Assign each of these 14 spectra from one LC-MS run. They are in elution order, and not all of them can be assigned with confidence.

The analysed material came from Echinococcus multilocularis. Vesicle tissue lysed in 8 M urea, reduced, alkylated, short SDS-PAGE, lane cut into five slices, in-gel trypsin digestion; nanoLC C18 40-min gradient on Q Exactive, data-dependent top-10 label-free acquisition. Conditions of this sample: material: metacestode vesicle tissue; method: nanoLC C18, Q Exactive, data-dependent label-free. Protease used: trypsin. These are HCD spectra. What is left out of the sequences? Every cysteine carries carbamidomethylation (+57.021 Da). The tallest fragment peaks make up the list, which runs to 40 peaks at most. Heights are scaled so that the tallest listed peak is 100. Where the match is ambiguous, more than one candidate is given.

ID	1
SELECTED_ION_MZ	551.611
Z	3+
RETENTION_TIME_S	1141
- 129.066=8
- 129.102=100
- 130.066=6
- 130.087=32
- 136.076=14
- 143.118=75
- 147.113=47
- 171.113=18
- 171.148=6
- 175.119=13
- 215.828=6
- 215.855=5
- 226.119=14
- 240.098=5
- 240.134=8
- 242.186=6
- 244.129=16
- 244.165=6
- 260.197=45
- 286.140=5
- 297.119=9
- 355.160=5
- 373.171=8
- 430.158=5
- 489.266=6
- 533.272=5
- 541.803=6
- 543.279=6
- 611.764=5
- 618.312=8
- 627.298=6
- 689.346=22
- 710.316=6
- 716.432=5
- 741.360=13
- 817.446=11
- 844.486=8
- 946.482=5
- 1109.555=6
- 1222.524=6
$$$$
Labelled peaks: 147.113 y(1)+; 260.197 y(2)+; 489.266 y(4)+; 618.312 y(5)+; 689.346 y(6)+; 817.446 y(7)+; 946.482 y(8)+; 1109.555 y(9)+; 741.360 y(12)++; 171.113 b(2)+; 286.140 b(3)+; 543.279 b(5)+; 129.102 y(1)-H2O+; 130.087 y(1)-NH3+; 242.186 y(2)-H2O+; 143.118 a(2)+; 244.129 int(DK); 355.160 int(DKE-H2O); 373.171 int(DKE); 430.158 int(AEND); 136.076 immonium Y
What it could be: {"AVDKEYEKAENDLK via the M+1 peak": 0.99}
Modifications: none
Theoretical neutral mass: 1650.8101 Da
Precursor neutral mass: 1651.811 Da (M+1 peak)

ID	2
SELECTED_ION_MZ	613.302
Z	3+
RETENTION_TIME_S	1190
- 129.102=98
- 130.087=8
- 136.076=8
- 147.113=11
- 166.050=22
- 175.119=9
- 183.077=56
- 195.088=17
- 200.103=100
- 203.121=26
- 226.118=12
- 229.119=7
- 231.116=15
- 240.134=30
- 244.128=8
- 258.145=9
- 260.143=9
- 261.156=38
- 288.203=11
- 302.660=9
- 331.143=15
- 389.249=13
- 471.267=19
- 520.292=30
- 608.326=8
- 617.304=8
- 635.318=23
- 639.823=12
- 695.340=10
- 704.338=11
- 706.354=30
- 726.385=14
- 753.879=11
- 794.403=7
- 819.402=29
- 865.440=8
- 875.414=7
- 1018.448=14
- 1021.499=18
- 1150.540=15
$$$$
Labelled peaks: 147.113 y(1)+; 261.156 y(2)+; 389.249 y(3)+; 520.292 y(4)+; 635.318 y(5)+; 706.354 y(6)+; 1021.499 y(9)+; 1150.540 y(10)+; 639.823 y(11)++; 704.338 y(12)++; 753.879 y(13)++; 819.402 y(14)++; 200.103 b(2)+; 331.143 b(3)+; 1018.448 b(9)+; 129.102 y(1)-H2O+; 130.087 y(1)-NH3+; 244.128 y(2)-NH3+; 617.304 y(5)-H2O+; 695.340 y(12)-H2O++; 183.077 b(2)-NH3+; 203.121 int(MV-CO); 229.119 int(VE); 231.116 int(MV); 240.134 int(EK-H2O); 258.145 int(EK); 260.143 int(MK)
What it could be: {"AQMVEKESDLADMKNK via the M+1 peak": 0.99}
Modifications: none
Theoretical neutral mass: 1835.8757 Da
Precursor neutral mass: 1836.884 Da (M+1 peak)

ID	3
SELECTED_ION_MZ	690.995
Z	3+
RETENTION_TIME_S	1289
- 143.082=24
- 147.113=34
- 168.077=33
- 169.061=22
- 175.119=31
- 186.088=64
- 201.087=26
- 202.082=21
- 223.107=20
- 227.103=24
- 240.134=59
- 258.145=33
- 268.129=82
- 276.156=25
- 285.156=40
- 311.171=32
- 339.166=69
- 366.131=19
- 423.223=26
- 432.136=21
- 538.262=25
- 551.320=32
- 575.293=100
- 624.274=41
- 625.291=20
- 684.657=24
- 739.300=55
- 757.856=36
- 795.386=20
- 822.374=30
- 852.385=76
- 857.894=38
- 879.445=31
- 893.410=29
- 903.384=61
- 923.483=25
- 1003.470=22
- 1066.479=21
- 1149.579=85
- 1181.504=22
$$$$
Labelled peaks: 147.113 y(1)+; 276.156 y(2)+; 423.223 y(3)+; 551.320 y(4)+; 795.386 y(6)+; 923.483 y(7)+; 1149.579 y(9)+; 575.293 y(9)++; 757.856 y(12)++; 822.374 y(13)++; 857.894 y(14)++; 893.410 y(15)++; 186.088 b(2)+; 285.156 b(3)+; 258.145 y(2)-H2O+; 168.077 b(2)-H2O+; 169.061 b(2)-NH3+; 268.129 b(3)-NH3+; 339.166 b(4)-NH3+; 538.262 b(6)-H2O+; 625.291 b(7)-H2O+; 903.384 b(9)-H2O+; 684.657 precursor-H2O+++; 143.082 int(AA); 201.087 int(AE); 227.103 int(PE); 366.131 int(SYD)
What it could be: {"QGVAAESYDPEKEDKFEK via the M+1 peak": 0.99}
Modifications: none
Theoretical neutral mass: 2068.9589 Da
Precursor neutral mass: 2069.963 Da (M+1 peak)

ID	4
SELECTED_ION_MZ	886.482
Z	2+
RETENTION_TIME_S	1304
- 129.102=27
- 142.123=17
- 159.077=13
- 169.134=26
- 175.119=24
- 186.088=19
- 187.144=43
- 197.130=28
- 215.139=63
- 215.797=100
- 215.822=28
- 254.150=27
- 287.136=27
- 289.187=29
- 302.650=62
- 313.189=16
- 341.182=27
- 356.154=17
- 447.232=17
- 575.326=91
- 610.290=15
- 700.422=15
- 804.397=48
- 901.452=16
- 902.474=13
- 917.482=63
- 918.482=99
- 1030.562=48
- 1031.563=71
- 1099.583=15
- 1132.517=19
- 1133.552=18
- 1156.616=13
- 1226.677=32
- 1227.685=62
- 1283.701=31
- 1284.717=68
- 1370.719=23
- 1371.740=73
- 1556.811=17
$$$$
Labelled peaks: 575.326 y(6)+; 804.397 y(8)+; 917.482 y(9)+; 1030.562 y(10)+; 1226.677 y(12)+; 1283.701 y(13)+; 1370.719 y(14)+; 215.139 b(2)+; 129.102 y(1)-H2O+; 197.130 b(2)-H2O+; 254.150 b(3)-H2O+; 187.144 a(2)+; 287.136 int(TGQ); 341.182 int(SGPV); 918.482 y(9)+ isotope; 1031.563 y(10)+ isotope; 1227.685 y(12)+ isotope
What it could be: {"ITGQSGPVILNDGTGGRK via the M+2 peak": 0.90}
Modifications: none
Theoretical neutral mass: 1768.9432 Da
Precursor neutral mass: 1770.949 Da (M+2 peak)

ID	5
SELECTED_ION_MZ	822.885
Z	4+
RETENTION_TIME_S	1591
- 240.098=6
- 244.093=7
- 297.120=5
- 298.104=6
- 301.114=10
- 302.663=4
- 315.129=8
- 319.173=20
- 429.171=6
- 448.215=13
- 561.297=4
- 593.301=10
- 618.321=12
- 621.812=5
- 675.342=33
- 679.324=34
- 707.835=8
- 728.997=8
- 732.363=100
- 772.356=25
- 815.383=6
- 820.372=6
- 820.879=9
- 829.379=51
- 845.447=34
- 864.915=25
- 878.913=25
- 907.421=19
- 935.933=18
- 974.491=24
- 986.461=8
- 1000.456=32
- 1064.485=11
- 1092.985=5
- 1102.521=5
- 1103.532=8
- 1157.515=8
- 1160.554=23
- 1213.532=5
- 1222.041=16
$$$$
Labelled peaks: 319.173 y(3)+; 448.215 y(4)+; 561.297 y(5)+; 618.321 y(6)+; 675.342 y(7)+; 732.363 y(8)+; 845.447 y(9)+; 974.491 y(10)+; 1103.532 y(11)+; 1160.554 y(12)+; 593.301 b(10)++; 621.812 b(11)++; 679.324 b(12)++; 707.835 b(13)++; 772.356 b(14)++; 829.379 b(15)++; 878.913 b(16)++; 907.421 b(17)++; 935.933 b(18)++; 1000.456 b(19)++; 1064.485 b(20)++; 1092.985 b(21)++; 728.997 b(21)+++; 1157.515 b(22)++; 1222.041 b(23)++; 820.372 b(15)-H2O++; 1213.532 b(23)-NH3++; 244.093 int(EN); 297.120 int(GEQ-H2O); 301.114 int(GEN); 315.129 int(GEQ); 820.879 b(15)-H2O++ isotope
What it could be: {"RPFRPSQNAMGDGENVGGEQGEELGGGLEGSR via the M+1 peak": 0.99}
Modifications: none
Theoretical neutral mass: 3286.5021 Da
Precursor neutral mass: 3287.511 Da (M+1 peak)

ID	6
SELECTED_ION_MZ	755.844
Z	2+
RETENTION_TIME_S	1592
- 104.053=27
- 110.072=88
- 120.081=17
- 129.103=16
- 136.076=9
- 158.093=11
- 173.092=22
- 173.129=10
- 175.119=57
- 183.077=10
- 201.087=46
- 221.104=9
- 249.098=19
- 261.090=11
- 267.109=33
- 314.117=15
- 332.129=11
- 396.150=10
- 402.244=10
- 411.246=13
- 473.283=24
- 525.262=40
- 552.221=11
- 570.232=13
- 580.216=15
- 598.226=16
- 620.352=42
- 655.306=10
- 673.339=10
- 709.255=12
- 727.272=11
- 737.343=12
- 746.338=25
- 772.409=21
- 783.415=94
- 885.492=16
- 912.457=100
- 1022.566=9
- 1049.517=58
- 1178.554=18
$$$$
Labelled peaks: 175.119 y(1)+; 402.244 y(3)+; 473.283 y(4)+; 620.352 y(5)+; 783.415 y(6)+; 912.457 y(7)+; 1049.517 y(8)+; 525.262 y(8)++; 1178.554 y(9)+; 655.306 y(10)++; 201.087 b(2)+; 332.129 b(3)+; 598.226 b(5)+; 727.272 b(6)+; 158.093 y(1)-NH3+; 183.077 b(2)-H2O+; 314.117 b(3)-H2O+; 580.216 b(5)-H2O+; 709.255 b(6)-H2O+; 173.092 a(2)+; 570.232 a(5)+; 746.338 precursor-H2O++; 249.098 int(EH-H2O); 261.090 int(ME); 267.109 int(EH); 396.150 int(EHE); 104.053 immonium M; 110.072 immonium H; 120.081 immonium F; 136.076 immonium Y
What it could be: {"EAMEHEYFANIR via the M+1 peak": 0.99}
Modifications: none
Theoretical neutral mass: 1508.6718 Da
Precursor neutral mass: 1509.673 Da (M+1 peak)

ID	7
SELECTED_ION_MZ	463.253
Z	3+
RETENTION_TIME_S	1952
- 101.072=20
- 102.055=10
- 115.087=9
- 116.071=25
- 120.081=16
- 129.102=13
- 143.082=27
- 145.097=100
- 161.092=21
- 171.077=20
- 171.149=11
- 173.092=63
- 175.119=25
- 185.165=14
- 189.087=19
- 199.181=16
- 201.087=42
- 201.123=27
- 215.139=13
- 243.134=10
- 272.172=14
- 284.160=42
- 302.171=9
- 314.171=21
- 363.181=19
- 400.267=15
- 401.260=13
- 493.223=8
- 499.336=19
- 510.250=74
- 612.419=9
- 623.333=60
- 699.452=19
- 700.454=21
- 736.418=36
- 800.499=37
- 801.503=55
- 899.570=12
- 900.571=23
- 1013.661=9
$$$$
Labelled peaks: none made
What it could be: none found
Precursor neutral mass: 1386.737 Da

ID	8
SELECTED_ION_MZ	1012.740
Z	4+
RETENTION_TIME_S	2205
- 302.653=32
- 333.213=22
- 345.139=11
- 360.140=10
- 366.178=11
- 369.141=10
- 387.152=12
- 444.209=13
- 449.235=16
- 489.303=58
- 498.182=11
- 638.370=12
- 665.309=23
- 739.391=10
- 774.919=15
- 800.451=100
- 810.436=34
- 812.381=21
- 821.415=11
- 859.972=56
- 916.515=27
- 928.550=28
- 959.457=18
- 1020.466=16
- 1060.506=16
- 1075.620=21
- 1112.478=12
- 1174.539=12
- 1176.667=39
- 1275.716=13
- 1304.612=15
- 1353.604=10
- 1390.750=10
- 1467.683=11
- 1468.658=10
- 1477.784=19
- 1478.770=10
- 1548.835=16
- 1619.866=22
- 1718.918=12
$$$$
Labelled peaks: 333.213 y(3)+; 489.303 y(5)+; 800.451 y(8)+; 928.550 y(9)+; 1075.620 y(10)+; 1176.667 y(11)+; 1275.716 y(12)+; 638.370 y(12)++; 1390.750 y(13)+; 1477.784 y(14)+; 739.391 y(14)++; 1548.835 y(15)+; 774.919 y(15)++; 1619.866 y(16)+; 810.436 y(16)++; 1718.918 y(17)+; 859.972 y(17)++; 916.515 y(18)++; 1112.478 b(10)+; 1353.604 b(12)+; 387.152 b(4)-H2O+; 345.139 int(TEN); 360.140 int(TEE); 366.178 int(DLH)
What it could be: {"SSTEENVDLHIQCTENDNQIVAASDVTFKPVDGVSVK via the M+2 peak": 0.80, "another sequence or form": 0.20}
Precursor neutral mass: 4046.931 Da (M+2 peak)

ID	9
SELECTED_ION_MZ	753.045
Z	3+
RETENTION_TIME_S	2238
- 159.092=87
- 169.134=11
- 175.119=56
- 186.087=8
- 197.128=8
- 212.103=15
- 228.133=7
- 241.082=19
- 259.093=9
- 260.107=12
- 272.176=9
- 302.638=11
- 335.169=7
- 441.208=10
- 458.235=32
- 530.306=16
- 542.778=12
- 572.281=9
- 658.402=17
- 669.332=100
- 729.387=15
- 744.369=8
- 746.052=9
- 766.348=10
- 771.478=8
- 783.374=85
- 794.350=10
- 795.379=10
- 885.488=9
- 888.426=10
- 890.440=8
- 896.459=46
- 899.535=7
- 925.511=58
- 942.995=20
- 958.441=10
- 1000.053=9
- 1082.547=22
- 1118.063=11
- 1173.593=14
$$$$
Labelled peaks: 175.119 y(1)+; 458.235 y(4)+; 572.281 y(5)+; 669.332 y(6)+; 335.169 y(6)++; 783.374 y(7)+; 896.459 y(8)+; 1082.547 y(9)+; 260.107 b(2)+; 744.369 b(6)+; 888.426 b(8)+; 1173.593 b(11)+; 441.208 y(4)-NH3+; 766.348 y(7)-NH3+; 542.778 b(10)-H2O++; 890.440 b(16)-H2O++; 212.103 int(NP); 228.133 int(LN); 159.092 immonium W
What it could be: {"VCDKLQSGITAWLNPNPADR via the M+2 peak": 0.99}
Modifications: only the fixed ones
Theoretical neutral mass: 2254.1165 Da
Precursor neutral mass: 2256.113 Da (M+2 peak)

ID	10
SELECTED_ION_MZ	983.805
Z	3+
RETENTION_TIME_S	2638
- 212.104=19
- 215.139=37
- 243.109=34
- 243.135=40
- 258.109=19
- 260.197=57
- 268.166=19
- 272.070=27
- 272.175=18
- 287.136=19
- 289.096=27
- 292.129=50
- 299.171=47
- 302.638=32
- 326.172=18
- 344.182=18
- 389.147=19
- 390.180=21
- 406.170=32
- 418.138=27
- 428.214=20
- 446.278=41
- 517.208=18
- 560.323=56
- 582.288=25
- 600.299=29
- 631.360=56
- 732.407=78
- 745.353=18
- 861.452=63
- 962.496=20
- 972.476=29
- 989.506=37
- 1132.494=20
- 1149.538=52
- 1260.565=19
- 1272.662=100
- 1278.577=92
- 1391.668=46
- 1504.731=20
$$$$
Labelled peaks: 260.197 y(2)+; 446.278 y(3)+; 560.323 y(4)+; 631.360 y(5)+; 732.407 y(6)+; 861.452 y(7)+; 989.506 y(8)+; 1149.538 y(9)+; 1278.577 y(10)+; 1391.668 y(11)+; 1504.731 y(12)+; 299.171 b(3)+; 428.214 b(4)+; 600.299 b(6)+; 972.476 y(8)-NH3+; 1132.494 y(9)-NH3+; 1260.565 y(10)-H2O+; 582.288 b(6)-H2O+; 745.353 b(7)-H2O+; 215.139 int(LE-CO); 243.109 int(NQ); 243.135 int(LE); 258.109 int(QE); 287.136 int(TAN); 289.096 int(CQ); 292.129 int(YQ); 326.172 int(LET-H2O); 344.182 int(LET); 390.180 int(NQF); 406.170 int(QYN); 418.138 int(ECQ)
What it could be: {"GQLETAYQYNQFLIECQETANWIK via the M+2 peak": 0.95}
Modifications: only the fixed ones
Theoretical neutral mass: 2946.3858 Da
Precursor neutral mass: 2948.393 Da (M+2 peak)

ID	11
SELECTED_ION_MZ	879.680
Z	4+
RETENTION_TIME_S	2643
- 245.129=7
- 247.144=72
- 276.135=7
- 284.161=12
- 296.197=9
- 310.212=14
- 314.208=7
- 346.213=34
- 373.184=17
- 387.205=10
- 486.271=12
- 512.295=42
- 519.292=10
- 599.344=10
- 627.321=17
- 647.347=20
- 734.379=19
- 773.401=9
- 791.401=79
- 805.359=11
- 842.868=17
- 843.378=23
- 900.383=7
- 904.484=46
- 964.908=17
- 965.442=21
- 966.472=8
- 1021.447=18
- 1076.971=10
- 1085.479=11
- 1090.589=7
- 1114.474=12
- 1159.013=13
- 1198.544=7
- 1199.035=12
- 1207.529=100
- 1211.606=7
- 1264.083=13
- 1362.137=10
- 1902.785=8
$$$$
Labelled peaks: 512.295 y(4)+; 627.321 y(5)+; 1114.474 y(9)+; 842.868 y(14)++; 900.383 y(15)++; 964.908 y(16)++; 1021.447 y(17)++; 1085.479 y(18)++; 1159.013 y(19)++; 1207.529 y(20)++; 805.359 y(20)+++; 1264.083 y(21)++; 1362.137 y(23)++; 247.144 b(2)+; 346.213 b(3)+; 1076.971 y(18)-NH3++; 1198.544 y(20)-H2O++; 1199.035 y(20)-NH3++; 245.129 int(PF); 276.135 int(FQ); 284.161 int(SPV); 310.212 int(PVL); 373.184 int(PFQ); 486.271 int(LPFQ)
What it could be: {"VFVISASSPVLPFQIEDAMRPDEENDDHLSR via the M+2 peak": 0.90}
Modifications: none
Theoretical neutral mass: 3512.6882 Da
Precursor neutral mass: 3514.691 Da (M+2 peak)

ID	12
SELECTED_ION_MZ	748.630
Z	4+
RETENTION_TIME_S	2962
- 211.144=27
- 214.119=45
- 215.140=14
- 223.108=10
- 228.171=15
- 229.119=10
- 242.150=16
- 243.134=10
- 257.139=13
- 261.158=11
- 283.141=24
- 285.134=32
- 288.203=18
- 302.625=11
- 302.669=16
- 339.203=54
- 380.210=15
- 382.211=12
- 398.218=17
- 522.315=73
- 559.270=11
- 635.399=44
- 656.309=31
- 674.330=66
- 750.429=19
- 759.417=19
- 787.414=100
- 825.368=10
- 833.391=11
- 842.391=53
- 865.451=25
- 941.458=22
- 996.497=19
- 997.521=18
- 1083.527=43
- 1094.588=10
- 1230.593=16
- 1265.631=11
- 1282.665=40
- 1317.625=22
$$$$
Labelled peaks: 288.203 y(2)+; 522.315 y(4)+; 635.399 y(5)+; 750.429 y(6)+; 865.451 y(7)+; 996.497 y(8)+; 1083.527 y(9)+; 1230.593 y(10)+; 1317.625 y(11)+; 285.134 b(2)+; 398.218 b(3)+; 674.330 b(5)+; 787.414 b(6)+; 380.210 b(3)-H2O+; 257.139 a(2)+; 759.417 a(6)+; 211.144 int(IP); 215.140 int(EI-CO); 229.119 int(DL); 242.150 int(LQ); 243.134 int(EI); 261.158 int(FI); 339.203 int(PLQ)
What it could be: {"HFIFEIPLQLSPSYSFSMDDLPHLR via the M+2 peak": 0.98}
Modifications: none
Theoretical neutral mass: 2988.4844 Da
Precursor neutral mass: 2990.491 Da (M+2 peak)

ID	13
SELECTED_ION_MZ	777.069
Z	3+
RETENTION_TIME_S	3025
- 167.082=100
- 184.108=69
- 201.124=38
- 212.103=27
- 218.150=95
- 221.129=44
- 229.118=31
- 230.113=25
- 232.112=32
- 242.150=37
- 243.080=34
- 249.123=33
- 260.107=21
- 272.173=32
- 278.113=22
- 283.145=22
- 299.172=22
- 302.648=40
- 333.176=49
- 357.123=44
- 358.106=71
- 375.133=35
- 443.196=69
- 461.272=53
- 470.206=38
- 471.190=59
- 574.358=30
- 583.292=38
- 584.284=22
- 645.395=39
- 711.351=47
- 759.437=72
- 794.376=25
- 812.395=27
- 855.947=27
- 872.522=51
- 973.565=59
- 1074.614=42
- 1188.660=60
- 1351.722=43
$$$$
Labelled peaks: 218.150 y(2)+; 333.176 y(3)+; 461.272 y(4)+; 574.358 y(5)+; 645.395 y(6)+; 759.437 y(7)+; 872.522 y(8)+; 973.565 y(9)+; 1074.614 y(10)+; 1188.660 y(11)+; 1351.722 y(12)+; 260.107 b(2)+; 375.133 b(3)+; 201.124 y(2)-NH3+; 855.947 y(15)-NH3++; 243.080 b(2)-NH3+; 357.123 b(3)-H2O+; 358.106 b(3)-NH3+; 470.206 b(4)-H2O+; 471.190 b(4)-NH3+; 583.292 b(5)-H2O+; 711.351 b(6)-H2O+; 812.395 b(7)-H2O+; 232.112 a(2)+; 212.103 int(QT-H2O); 221.129 int(TF-CO); 229.118 int(DL); 230.113 int(QT); 242.150 int(LQ); 249.123 int(TF); 278.113 int(YN); 299.172 int(LNA)
What it could be: {"QMDLLQTFYNTTLNALKDAK via the M+1 peak": 0.99}
Modifications: none
Theoretical neutral mass: 2327.1831 Da
Precursor neutral mass: 2328.185 Da (M+1 peak)

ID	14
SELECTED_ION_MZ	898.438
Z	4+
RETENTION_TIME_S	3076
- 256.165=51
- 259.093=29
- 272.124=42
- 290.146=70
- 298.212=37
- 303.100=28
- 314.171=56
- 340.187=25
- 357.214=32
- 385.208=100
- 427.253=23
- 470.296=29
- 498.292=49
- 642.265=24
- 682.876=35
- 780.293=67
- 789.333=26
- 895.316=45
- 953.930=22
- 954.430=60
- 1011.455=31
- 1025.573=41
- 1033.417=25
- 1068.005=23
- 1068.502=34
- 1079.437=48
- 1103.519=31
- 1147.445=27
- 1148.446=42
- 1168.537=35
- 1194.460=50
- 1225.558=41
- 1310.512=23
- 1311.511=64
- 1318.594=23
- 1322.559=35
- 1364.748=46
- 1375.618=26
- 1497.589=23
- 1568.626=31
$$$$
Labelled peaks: 290.146 y(2)+; 780.293 y(6)+; 895.316 y(7)+; 1079.437 y(9)+; 1194.460 y(10)+; 1322.559 y(11)+; 953.930 y(16)++; 1011.455 y(17)++; 1068.005 y(18)++; 1103.519 y(19)++; 1225.558 y(21)++; 1318.594 y(22)++; 1375.618 y(23)++; 1068.502 y(27)+++; 256.165 b(3)+; 385.208 b(4)+; 498.292 b(5)+; 357.214 a(4)+; 470.296 a(5)+; 272.124 int(AAE); 314.171 int(AEI); 427.253 int(AEIL); 954.430 y(16)++ isotope
What it could be: {"LAAEILVQNWDEALDDVEKLKDAIDCQSDDR via the M+3 peak": 0.98}
Modifications: only the fixed ones
Theoretical neutral mass: 3586.7097 Da
Precursor neutral mass: 3589.723 Da (M+3 peak)